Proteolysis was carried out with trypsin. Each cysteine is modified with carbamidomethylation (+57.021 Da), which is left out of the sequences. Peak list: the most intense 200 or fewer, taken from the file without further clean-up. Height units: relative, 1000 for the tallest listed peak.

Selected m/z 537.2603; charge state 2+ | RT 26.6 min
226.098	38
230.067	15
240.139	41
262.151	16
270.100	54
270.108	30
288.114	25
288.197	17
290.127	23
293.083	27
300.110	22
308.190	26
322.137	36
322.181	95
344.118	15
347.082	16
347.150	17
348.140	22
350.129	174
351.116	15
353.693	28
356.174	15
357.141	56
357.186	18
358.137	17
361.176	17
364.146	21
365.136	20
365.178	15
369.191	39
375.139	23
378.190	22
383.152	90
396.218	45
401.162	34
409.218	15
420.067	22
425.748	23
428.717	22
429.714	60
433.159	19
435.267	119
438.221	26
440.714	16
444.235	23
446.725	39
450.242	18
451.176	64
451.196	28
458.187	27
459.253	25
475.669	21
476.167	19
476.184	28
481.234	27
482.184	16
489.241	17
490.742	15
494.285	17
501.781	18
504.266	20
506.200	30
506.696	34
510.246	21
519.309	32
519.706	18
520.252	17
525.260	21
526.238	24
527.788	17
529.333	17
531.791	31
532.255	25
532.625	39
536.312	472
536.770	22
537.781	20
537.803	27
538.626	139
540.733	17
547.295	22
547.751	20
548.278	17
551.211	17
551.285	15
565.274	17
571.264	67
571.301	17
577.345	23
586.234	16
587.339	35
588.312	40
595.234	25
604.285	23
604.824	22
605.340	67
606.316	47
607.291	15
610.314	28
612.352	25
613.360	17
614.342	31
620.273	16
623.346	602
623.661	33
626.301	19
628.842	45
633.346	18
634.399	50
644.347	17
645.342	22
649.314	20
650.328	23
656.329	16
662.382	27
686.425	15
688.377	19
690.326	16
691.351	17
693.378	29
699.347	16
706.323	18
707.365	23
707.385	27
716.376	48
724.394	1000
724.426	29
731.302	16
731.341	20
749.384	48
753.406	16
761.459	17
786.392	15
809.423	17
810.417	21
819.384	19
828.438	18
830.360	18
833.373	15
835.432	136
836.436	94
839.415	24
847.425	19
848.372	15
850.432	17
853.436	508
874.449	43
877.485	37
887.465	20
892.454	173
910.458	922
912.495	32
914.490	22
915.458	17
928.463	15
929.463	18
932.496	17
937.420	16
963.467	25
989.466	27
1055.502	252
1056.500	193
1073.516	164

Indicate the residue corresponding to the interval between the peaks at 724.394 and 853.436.
Between the peaks lies a gap of 129.042, matching glutamate (E), for which the residue mass is 129.043.

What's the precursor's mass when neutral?
Result 1072.506 Da; calc: (m/z − 1.00728) × 2.

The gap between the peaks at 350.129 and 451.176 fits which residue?
The gap amounts to 101.047; the matching residue is threonine (T) at residue mass 101.048.

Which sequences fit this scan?
YGETSTLFR
Certainty: 0.99

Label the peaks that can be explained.
a3 322.137, y2 322.181, b3 350.129, y6-18^2 353.693, y3 435.267, y8-18^2 446.725, b4 451.176, y5-18 605.340, y5-17 606.316, y5 623.346, y6-17 707.365, y6 724.394, y7-18 835.432, y7-18 M+1 836.436, y7 853.436, y8-18 892.454, y8 910.458, p 1073.516

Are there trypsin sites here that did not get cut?
None present.

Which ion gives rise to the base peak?
It is y6 at m/z 724.394: the last 6 residues (TSTLFR), charge 1+.

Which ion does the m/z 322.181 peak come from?
The m/z 322.181 peak is y2, meaning the last 2 residues (FR), charge 1+.